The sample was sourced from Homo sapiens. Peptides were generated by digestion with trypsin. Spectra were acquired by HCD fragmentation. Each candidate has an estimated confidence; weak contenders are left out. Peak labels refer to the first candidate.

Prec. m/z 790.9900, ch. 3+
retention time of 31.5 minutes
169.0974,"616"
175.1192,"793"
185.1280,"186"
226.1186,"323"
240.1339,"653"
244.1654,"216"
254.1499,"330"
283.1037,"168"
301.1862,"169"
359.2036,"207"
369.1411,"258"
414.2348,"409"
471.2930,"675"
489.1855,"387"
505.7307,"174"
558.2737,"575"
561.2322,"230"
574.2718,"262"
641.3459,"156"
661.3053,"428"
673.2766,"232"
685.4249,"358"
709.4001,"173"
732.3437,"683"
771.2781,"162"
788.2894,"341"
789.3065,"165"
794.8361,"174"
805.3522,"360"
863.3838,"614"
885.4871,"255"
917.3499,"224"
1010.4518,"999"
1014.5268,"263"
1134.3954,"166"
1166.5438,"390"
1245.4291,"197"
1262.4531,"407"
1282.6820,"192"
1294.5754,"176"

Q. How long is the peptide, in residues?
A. Residue count: 20.

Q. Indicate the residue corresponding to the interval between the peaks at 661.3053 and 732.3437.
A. Gap: 71.0384 | Match: alanine (A) | Residue mass: 71.0371

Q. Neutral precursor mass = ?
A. The calculation (m/z − 1.00728) × 3 returns 2369.948 Da.

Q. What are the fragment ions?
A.
175.1192: y1+
489.1855: b3+
505.7307: y8++
574.2718: y4+
661.3053: y5+
673.2766: b5+
732.3437: y6+
771.2781: b6-NH3+
863.3838: y7+
917.3499: b7+
1010.4518: y8+
1134.3954: b9+
1166.5438: y10+
1245.4291: b11-NH3+
1262.4531: b11+

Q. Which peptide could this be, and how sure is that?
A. {"(carb)-REC(cam)PSDEC(cam)GAGVFMASHFDR": "99%"}

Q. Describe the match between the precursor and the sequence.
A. Calculated m/z 790.9931 implies an error of -4.0 ppm.

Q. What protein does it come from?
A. Ubiquitin-ribosomal protein eS31 fusion protein (RPS27A, P62979), residues 119 to 138.

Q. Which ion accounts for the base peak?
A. For m/z 1010.4518, the assignment is y8+: the last 8 residues (FMASHFDR), charge 1+.

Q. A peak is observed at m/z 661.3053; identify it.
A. That's y5+ at m/z 661.3053, in other words the last 5 residues (SHFDR), charge 1+.